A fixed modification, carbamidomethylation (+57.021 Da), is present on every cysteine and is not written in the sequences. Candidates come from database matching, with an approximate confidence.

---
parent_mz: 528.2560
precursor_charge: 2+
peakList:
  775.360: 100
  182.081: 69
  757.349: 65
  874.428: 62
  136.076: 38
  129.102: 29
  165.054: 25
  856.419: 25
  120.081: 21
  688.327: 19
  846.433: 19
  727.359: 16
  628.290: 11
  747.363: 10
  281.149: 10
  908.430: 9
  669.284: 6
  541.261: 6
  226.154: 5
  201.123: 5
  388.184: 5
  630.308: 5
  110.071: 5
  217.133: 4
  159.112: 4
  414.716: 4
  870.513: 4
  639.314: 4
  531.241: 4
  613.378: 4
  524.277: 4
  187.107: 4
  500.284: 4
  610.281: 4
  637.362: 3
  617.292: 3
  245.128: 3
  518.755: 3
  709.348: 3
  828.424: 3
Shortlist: {"FPKDEASVY": 0.99}
Elemental formula: C49H70N10O16
Monoisotopic mass: 1054.4971 Da
Error: +0.3 ppm
Matched intensity: 79%
Source protein: Protein O-GlcNAcase (OGA, O60502)
Protein positions: 721-729
Order taken from the database: K3-E5
Peak annotations: 182.081 y1; 281.149 y2; 908.430 y8; 245.128 b2; 617.292 b5; 688.327 b6; 775.360 b7; 388.184 b7^2; 874.428 b8; 757.349 b7-18; 856.419 b8-18; 217.133 a2; 747.363 a7; 846.433 a8; 159.112 int(SV-28); 187.107 int(SV); 226.154 int(PK); 541.261 int(PKDEA); 628.290 int(PKDEAS); 120.081 F immonium; 136.076 Y immonium

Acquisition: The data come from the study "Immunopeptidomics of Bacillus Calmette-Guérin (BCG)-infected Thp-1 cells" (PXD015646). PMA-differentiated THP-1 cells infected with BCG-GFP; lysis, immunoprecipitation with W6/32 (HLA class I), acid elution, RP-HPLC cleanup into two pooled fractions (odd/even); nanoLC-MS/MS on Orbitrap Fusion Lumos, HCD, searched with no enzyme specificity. Sample details: organism: Homo sapiens infected with Mycobacterium bovis BCG; strain: THP-1; material: macrophage-like cells (PMA-differentiated); treatment: infection with BCG-GFP; extract: HLA class I-bound peptides (W6/32 immunoprecipitation); fraction: pooled odd HPLC fractions. Undigested sample; no protease applied. Source instrument: Orbitrap Fusion Lumos.